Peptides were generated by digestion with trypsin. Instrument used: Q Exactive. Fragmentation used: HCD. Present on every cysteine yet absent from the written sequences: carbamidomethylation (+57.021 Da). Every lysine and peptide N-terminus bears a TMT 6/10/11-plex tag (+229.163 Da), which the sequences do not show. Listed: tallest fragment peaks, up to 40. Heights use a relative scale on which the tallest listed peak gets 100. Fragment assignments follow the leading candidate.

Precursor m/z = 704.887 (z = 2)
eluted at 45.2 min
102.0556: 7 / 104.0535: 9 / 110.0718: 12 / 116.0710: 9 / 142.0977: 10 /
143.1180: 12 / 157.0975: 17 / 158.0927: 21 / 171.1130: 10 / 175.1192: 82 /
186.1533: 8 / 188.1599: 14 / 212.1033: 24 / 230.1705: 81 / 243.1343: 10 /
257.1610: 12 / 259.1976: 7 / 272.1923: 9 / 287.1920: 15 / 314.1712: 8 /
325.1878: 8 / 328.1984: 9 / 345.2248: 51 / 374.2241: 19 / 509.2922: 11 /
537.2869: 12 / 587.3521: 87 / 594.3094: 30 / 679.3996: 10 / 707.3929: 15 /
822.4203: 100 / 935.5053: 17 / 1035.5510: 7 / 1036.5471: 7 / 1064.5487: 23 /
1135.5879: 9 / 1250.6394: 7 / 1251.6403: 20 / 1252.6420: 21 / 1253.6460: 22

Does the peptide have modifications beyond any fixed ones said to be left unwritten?
No, none to report.

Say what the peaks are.
175.1192: y1 +R
345.2248: y3 +AV
587.3521: y5 +LE
1035.5510: y9
287.1920: b1 +G
374.2241: b2 +S
537.2869: b3 +Y
594.3094: b4 +G
707.3929: b5 +L
822.4203: b6 +D
935.5053: b7 +L
1064.5487: b8 +E
1135.5879: b9 +A
158.0927: y1-NH3
257.1610: y2-NH3
328.1984: y3-NH3
259.1976: a1
509.2922: a3
679.3996: a5
1036.5471: a8
143.1180: GL-CO internal
171.1130: GL internal
243.1343: LE internal
314.1712: LEA internal
102.0556: imm E
230.1705: intact tag

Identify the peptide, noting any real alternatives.
GSYGLDLEAVR (0.99)

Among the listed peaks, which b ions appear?
b1, b2, b3, b4, b5, b6, b7, b8 and b9.

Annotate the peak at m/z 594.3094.
The peak at m/z 594.3094 comes from b4, that is, the first 4 residues (GSYG), charge 1+.

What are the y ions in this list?
y1, y3, y5 and y9.